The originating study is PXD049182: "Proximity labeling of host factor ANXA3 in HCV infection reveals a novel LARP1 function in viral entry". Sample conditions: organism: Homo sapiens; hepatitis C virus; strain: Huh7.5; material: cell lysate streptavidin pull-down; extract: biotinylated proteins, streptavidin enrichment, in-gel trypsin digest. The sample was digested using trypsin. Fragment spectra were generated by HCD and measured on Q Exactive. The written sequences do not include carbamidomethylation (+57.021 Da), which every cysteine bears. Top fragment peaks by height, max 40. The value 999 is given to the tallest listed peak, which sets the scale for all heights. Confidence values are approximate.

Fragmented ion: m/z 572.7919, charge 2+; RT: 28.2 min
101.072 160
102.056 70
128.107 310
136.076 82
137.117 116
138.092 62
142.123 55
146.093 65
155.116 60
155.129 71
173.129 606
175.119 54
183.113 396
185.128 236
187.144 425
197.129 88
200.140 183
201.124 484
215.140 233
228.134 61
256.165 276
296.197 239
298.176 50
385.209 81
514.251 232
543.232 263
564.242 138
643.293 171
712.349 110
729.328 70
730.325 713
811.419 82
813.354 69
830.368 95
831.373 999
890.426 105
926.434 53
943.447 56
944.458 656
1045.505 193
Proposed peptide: VTLTSEEEAR(+10) (confidence 0.99)
Chemical formula: C40[13C]6H79N9[15N]4O20
Precursor mass error: +4.0 ppm
Matched intensity: 72%
Bonds covered: 9 of 9
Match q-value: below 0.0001
Protein: L-lactate dehydrogenase A chain (LDHA, P00338)
Residues: 306-315
Order not shown by the fragments: none
Annotation: y7+ = 831.373, y6+ = 730.325, y8+ = 944.458, a2+ = 173.129, b2+ = 201.124, int TL-CO = 187.144, b2-H2O+ = 183.113, y2+ = 256.165, b3-H2O+ = 296.197, y1+ = 185.128, int TL = 215.140, y4+ = 514.251, y9+ = 1045.505, y5+ = 643.293, int TL-H2O = 197.129, y3+ = 385.209, immonium E = 102.056